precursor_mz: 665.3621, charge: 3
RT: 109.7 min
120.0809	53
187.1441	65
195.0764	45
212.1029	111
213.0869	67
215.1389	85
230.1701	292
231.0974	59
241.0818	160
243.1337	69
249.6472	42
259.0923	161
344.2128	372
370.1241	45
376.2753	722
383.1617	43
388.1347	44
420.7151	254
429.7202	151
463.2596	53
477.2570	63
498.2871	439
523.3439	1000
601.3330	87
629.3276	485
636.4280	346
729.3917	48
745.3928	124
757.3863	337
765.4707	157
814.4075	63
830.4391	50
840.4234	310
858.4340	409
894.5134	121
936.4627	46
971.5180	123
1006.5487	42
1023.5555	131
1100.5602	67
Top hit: (tmt)-NPGMQTIEEELFK(tmt)
Assignment confidence: high
Calculated mass: 1993.0596 Da | Matched intensity: 85% | Backbone bonds with an ion: 11 of 12 | Measured neutral mass: 1993.064 Da | Order not fixed by the main ion series: P2-G3
Ion assignments:
* 120.08 = imm. F
* 187.14 = int. TI-28
* 215.14 = int. TI
* 230.17 = tag ion
* 231.10 = int. EE-28
* 241.08 = int. EE-18
* 243.13 = int. IE
* 259.09 = int. EE
* 344.21 = b1
* 370.12 = int. EEE-18
* 376.28 = y1
* 388.13 = int. EEE
* 498.29 = b3
* 523.34 = y2
* 601.33 = a4
* 629.33 = b4
* 636.43 = y3
* 729.39 = a5
* 757.39 = b5
* 765.47 = y4
* 830.44 = a6
* 840.42 = b6-18
* 858.43 = b6
* 894.51 = y5
* 971.52 = b7
* 1023.56 = y6
* 1100.56 = b8

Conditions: In terms of species, the sample is from Drosophila melanogaster. Sample details: run type: fraction series; strain: w1118; material: thorax (skeletal muscle), male; mixed conditions: age 1 week and 8 weeks; fraction: 12. For digestion, trypsin was used. Note that the data were acquired on Orbitrap Fusion with HCD fragmentation.